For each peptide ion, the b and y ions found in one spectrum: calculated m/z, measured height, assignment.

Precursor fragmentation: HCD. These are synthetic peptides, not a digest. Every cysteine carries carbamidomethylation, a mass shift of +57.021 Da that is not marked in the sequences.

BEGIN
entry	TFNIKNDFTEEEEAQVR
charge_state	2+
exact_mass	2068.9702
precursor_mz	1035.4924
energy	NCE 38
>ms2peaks
175.1190;30 (y1)
249.1234;100 (b2)
274.1874;10 (y2)
363.1663;88 (b3)
402.2459;10 (y3)
473.2831;36 (y4)
476.2504;6 (b4)
602.3256;27 (y5)
718.3882;2 (b6)
731.3682;28 (y6)
797.8708;11 (y13++)
860.4108;30 (y7)
989.4534;24 (y8)
1090.5011;37 (y9)
1237.5696;49 (y10)
1352.5964;30 (y11)
1466.6394;47 (y12)
1468.6591;10 (b12)
1594.7344;19 (y13)
END

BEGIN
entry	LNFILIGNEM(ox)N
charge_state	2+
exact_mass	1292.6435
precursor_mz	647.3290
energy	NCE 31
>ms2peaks
133.0608;28 (y1)
228.1343;61 (b2)
280.0962;53 (y2)
375.2027;100 (b3)
409.1388;19 (y3)
488.2867;62 (b4)
523.1817;9 (y4)
580.2031;48 (y5)
601.3708;40 (b5)
693.2872;29 (y6)
714.4549;10 (b6)
806.3713;17 (y7)
END

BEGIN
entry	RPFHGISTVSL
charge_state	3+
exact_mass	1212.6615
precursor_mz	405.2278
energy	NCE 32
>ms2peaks
110.0706;13 (imm. H)
132.1019;90 (y1)
219.1339;79 (y2)
254.1611;7 (b2)
269.6479;25 (b4++)
298.1586;100 (b5++)
354.7007;62 (b6++)
398.2166;46 (b7++)
401.2296;12 (b3)
448.7405;17 (b8++)
538.2885;22 (b4)
595.3099;65 (b5)
708.3940;26 (b6)
795.4260;13 (b7)
896.4737;24 (b8)
995.5421;3 (b9)
END

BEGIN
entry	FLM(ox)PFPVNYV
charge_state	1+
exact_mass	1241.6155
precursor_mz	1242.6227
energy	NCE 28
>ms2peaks
261.1598;4 (b2)
395.1925;9 (y3)
408.1952;37 (b3)
505.2479;7 (b4)
591.3137;100 (y5)
652.3163;24 (b5)
738.3821;9 (y6)
749.3691;3 (b6)
835.4349;82 (y7)
848.4375;17 (b7)
962.4804;6 (b8)
982.4703;10 (y8)
1125.5438;10 (b9)
END

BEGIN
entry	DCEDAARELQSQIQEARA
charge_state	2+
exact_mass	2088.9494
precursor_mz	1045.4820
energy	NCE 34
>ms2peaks
246.1561;6 (y2)
276.0649;10 (b2)
317.1932;29 (y3)
405.1075;4 (b3)
446.2358;4 (y4)
520.1344;6 (b4)
574.2944;8 (y5)
591.1715;3 (b5)
594.7511;3 (b10++)
662.2086;2 (b6)
687.3784;6 (y6)
702.2964;2 (b12++)
714.8813;2 (y12++)
750.3999;18 (y13++)
785.9185;97 (y14++)
815.4370;4 (y7)
818.3098;5 (b7)
843.4319;22 (y15++)
902.4690;9 (y8)
907.9532;5 (y16++)
947.3524;6 (b8)
987.9685;100 (y17++)
1000.9581;12 (b17++)
1030.5276;8 (y9)
1060.4364;5 (b9)
1143.6117;10 (y10)
1188.4950;6 (b10)
1272.6543;7 (y11)
1403.5856;4 (b12)
END

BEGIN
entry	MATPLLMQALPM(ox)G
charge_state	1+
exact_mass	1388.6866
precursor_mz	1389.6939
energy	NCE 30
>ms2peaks
320.1275;100 (y3)
627.3535;28 (b6)
758.3939;25 (b7)
957.4896;62 (b9)
END

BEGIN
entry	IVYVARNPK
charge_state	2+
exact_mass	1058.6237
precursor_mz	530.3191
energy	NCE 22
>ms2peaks
147.1128;2 (y1)
213.1598;63 (b2)
244.1656;18 (y2)
342.7112;3 (y6++)
358.2085;4 (y3)
376.2231;21 (b3)
424.2429;100 (y7++)
473.7771;30 (y8++)
475.2915;5 (b4)
514.3096;8 (y4)
546.3286;3 (b5)
585.3467;28 (y5)
684.4152;27 (y6)
702.4297;4 (b6)
816.4727;18 (b7)
847.4785;94 (y7)
946.5469;5 (y8)
END

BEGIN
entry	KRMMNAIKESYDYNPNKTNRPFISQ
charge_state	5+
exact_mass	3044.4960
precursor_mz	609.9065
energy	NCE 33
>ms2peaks
147.0764;100 (y1)
234.1084;49 (y2)
285.2033;4 (b2)
331.1673;4 (b5++)
366.6858;14 (b6++)
397.2108;2 (b10+++)
416.2438;2 (b3)
423.2278;17 (b7++)
431.2325;2 (y7++)
434.5702;1 (y11+++)
451.5653;2 (b11+++)
487.2753;15 (b8++)
489.9076;19 (b12+++)
544.2620;8 (b13+++)
545.8038;4 (y9++)
551.7966;23 (b9++)
582.2764;6 (b14+++)
591.3137;3 (y5)
595.3126;15 (b10++)
602.8253;4 (y10++)
651.3517;32 (y11++)
652.6416;2 (b16+++)
661.3273;6 (b5)
695.3399;3 (b17+++)
708.3731;10 (y12++)
732.3644;23 (b6)
734.3578;68 (b12++)
734.3589;68 (y18+++)
815.8895;29 (b13++)
845.4484;32 (b7)
861.4577;4 (y7)
872.9109;32 (b14++)
900.4442;11 (b22+++)
921.4373;3 (b15++)
962.5054;7 (y8)
973.5434;5 (b8)
END